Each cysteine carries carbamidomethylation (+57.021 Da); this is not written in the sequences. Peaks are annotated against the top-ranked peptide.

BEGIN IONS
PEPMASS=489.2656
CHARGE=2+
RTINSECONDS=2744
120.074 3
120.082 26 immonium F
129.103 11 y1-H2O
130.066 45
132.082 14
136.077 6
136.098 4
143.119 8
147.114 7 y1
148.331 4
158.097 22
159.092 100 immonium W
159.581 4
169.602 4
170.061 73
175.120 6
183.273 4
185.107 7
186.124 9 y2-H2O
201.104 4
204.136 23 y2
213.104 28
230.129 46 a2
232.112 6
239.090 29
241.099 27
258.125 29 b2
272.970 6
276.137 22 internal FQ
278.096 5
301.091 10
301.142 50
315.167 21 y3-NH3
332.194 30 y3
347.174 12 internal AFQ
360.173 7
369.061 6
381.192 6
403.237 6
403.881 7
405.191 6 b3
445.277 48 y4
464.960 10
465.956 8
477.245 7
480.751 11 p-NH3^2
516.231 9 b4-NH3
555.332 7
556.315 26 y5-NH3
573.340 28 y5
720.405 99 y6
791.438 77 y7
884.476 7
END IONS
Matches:
- WAFQLQGK (confidence 99%)
Mods: none; Elemental formula: C47H68N12O11; Precursor mass error: +3.7 ppm; Protein match: 5-phosphohydroxy-L-lysine phospho-lyase (PHYKPL, Q8IUZ5); Species: Homo sapiens; Residues whose order the peaks leave open: none

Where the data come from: The sample under study is from Homo sapiens. Acquired with HCD fragmentation.